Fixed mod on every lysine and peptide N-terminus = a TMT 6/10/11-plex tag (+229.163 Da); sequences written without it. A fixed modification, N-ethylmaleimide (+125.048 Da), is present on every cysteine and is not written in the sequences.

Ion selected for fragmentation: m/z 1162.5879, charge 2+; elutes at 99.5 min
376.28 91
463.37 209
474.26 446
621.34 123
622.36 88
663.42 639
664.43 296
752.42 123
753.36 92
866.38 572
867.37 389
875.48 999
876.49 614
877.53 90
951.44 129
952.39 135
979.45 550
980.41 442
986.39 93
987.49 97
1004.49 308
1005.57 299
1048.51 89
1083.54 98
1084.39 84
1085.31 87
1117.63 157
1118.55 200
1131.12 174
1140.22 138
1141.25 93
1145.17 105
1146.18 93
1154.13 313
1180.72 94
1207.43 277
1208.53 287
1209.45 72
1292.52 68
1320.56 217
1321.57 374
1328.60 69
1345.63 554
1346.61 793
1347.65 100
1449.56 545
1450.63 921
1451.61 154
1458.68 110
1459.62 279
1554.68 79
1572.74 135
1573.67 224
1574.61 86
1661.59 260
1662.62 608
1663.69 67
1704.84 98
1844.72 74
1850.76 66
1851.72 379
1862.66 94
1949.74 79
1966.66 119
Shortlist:
  EDFMNICIEPDTVSK (0.99)
PTMs: only the fixed ones
Share of listed intensity explained: 52%
Bond coverage: 11 of 14
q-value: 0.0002
Protein: Acylglycerol kinase, mitochondrial (Agk, Q9ESW4)
Position in protein: 327-341
Precursor neutral mass: 2323.161 Da
Interpreted peaks:
376.28	y1
463.37	y2
474.26	b2
621.34	b3
663.42	y4
664.43	y4 13C
752.42	b4
866.38	b5
867.37	b5 13C
875.48	y6
876.49	y6 13C
951.44	a6
979.45	b6
987.49	y7-NH3
1004.49	y7
1117.63	y8
1207.43	b7
1292.52	a8
1320.56	b8
1328.60	y9-NH3
1345.63	y9
1449.56	b9
1458.68	y10
1554.68	y11-H2O
1572.74	y11
1661.59	b11
1844.72	b13-NH3
1850.76	y13

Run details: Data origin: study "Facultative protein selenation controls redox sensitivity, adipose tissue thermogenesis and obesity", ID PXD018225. Derived from Mus musculus. Proteolytic enzyme: trypsin. How were the spectra acquired? On LTQ Orbitrap Velos, using CID. Low-resolution MS/MS; allow 0.5 m/z on fragment masses.